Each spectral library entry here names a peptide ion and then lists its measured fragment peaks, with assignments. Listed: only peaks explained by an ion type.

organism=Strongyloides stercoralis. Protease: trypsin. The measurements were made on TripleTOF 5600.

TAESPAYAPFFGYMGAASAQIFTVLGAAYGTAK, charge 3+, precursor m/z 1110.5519
287.136 | 6 (int(SAQ))
313.189 | 5 (int(AQI))
376.214 | 11 (y4)
389.165 | 9 (b4)
539.290 | 15 (y5)
557.266 | 7 (b6)
610.325 | 24 (y6)
681.359 | 26 (y7)
702.307 | 11 (b7-H2O)
720.317 | 27 (b7)
738.379 | 100 (y8)
773.347 | 22 (b8-H2O)
791.361 | 76 (b8)
851.471 | 33 (y9)
950.515 | 10 (y10)
1035.494 | 6 (b10)
1051.585 | 30 (y11)
1182.540 | 8 (b11)
1198.637 | 34 (y12)
1311.729 | 11 (y13)
1402.632 | 7 (b13)
1439.781 | 20 (y14)
1510.839 | 7 (y15)
1533.670 | 8 (b14)
1597.850 | 6 (y16)
1661.710 | 7 (b16)
Chance of being right: 99%